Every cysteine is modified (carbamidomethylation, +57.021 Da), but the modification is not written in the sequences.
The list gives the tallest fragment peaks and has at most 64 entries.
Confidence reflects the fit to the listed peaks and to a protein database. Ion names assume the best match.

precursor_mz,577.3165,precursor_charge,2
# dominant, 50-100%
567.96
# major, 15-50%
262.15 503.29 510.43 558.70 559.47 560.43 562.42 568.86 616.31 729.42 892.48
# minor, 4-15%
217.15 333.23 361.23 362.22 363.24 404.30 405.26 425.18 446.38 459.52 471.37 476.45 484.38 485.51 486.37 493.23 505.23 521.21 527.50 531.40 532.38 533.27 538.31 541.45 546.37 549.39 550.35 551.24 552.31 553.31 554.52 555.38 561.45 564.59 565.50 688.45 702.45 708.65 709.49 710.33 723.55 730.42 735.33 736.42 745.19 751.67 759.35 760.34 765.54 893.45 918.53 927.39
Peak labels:
y4: 503.29
y5: 616.31
y6: 729.42
y7: 892.48
b2: 262.15
b3: 425.18
b4: 538.31
b4-NH3: 521.21
prec-H2O²⁺: 567.96
y6 M+1: 730.42
y7 M+1: 893.45
Match: FNYLLDQIK (95%)
Theoretical neutral mass: 1152.6179 Da | Precursor mass error: +0.5 ppm | Cleavages seen: 4 of 8 | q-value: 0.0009 | Observed mass: 1152.618 Da

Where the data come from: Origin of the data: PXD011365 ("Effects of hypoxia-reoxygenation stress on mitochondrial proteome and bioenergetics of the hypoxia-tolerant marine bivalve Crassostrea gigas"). Organism(s): Magallana gigas. Sample details: material: gill mitochondria; extract: phosphoprotein-enriched mitochondrial proteins. The protein sample was treated with trypsin for digestion. Spectra were acquired by CID fragmentation. Fragment m/z values are accurate only to about 0.5.